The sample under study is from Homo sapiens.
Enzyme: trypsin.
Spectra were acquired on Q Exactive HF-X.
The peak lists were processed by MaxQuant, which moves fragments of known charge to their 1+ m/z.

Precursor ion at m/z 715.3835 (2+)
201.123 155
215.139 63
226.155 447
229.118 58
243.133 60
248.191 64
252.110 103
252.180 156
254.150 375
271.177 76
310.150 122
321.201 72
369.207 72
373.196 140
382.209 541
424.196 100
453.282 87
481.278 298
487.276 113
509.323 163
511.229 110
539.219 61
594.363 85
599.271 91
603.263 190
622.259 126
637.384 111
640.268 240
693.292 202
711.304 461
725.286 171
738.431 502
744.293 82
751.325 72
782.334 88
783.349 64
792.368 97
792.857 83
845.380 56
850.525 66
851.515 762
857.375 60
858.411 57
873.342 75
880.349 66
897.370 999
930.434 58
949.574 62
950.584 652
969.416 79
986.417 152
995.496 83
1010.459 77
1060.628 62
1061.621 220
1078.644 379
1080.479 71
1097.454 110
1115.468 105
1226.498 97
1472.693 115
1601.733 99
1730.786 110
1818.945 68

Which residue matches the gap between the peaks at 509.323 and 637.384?
The spacing comes out at 128.061. That corresponds to glutamine (Q), residue mass 128.059.

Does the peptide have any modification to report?
Yes (phosphorylation on T2 and a SILAC label on K13).

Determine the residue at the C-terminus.
Lysine (K).

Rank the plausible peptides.
GT[Phospho]IQVITQGTSLK[Label:2H(4)] (confidence 99%)

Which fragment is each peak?
254.15: b3-98 | 382.21: b4-98 | 481.28: b5-98 | 509.32: y5 | 594.36: b6-98 | 637.38: y6 | 738.43: y7 | 851.52: y8 | 950.58: y9 | 1060.63: y10-18 | 1061.62: y10-17 | 1078.64: y10

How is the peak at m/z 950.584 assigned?
m/z 950.584 is due to y9, that is, the last 9 residues (VITQGTSLK), charge 1+.

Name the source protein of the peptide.
D-3-phosphoglycerate dehydrogenase (PHGDH, O43175), residues 352 to 364.

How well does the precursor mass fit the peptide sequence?
Against the calculated m/z of 715.3836, the error is -0.2 ppm.

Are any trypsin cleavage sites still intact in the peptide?
Missed sites: 0.